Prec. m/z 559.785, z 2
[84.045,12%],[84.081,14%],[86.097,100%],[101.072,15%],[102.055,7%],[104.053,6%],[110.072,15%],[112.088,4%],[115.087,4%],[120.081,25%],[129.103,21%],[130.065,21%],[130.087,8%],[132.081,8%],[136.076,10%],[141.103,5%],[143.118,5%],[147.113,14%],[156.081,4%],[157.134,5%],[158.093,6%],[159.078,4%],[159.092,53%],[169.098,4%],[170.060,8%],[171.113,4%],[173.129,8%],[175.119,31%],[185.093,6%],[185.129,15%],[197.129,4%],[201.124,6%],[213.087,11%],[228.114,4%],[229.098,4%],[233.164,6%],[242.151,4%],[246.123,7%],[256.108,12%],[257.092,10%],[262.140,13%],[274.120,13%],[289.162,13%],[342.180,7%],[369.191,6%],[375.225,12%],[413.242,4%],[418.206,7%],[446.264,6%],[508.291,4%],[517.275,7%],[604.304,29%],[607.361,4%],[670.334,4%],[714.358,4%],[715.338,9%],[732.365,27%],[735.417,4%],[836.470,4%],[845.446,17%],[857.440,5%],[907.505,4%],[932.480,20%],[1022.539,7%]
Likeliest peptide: WSIQSVENR
ID confidence: 99%
Modifications: none | Monoisotopic mass: 1117.5516 Da | Intensity explained: 56% | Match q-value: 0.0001 | Observed mass: 1117.555 Da | Stretches of unproven order: none
Labelled peaks: {"imm. E-H2O": 84.045, "imm. L/I": 86.097, "imm. Q": 101.072, "imm. E": 102.055, "imm. R-NH3": 112.088, "y1-NH3": 158.093, "imm. W": 159.092, "internal SI-CO": 173.129, "y1": 175.119, "internal SI": 201.124, "internal IQ": 242.151, "a2": 246.123, "b2-H2O": 256.108, "b2": 274.120, "y2": 289.162, "b3-H2O": 369.191, "y3": 418.206, "y4": 517.275, "y5": 604.304, "y6-H2O": 714.358, "y6-NH3": 715.338, "y6": 732.365, "y7": 845.446, "y8": 932.480}

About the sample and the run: Sample source (organism): Myxococcus xanthus DK 1622. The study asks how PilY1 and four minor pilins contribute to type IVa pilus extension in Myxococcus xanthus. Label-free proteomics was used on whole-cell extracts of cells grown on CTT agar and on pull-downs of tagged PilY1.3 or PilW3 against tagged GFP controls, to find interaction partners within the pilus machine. Recorded for this sample: strain: DK1622 derivative. The peptides come from proteins digested with trypsin. The spectra were recorded on Q Exactive.